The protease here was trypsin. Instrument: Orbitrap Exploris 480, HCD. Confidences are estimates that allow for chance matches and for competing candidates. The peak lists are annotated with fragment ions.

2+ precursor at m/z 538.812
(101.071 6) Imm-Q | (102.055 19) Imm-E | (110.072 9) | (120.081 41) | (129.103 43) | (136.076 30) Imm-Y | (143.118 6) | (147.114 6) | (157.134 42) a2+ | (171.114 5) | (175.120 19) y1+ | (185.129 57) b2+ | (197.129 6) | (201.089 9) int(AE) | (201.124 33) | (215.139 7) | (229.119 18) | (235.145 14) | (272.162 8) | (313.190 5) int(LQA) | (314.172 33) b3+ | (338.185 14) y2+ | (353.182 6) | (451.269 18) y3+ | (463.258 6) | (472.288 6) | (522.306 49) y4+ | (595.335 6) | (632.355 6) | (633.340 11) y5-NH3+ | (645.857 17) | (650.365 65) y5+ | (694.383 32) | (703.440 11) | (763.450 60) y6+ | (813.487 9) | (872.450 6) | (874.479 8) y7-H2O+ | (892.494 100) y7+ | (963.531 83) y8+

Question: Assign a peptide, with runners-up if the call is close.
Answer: IAELQALYR
Confidence in the match: very high, 99%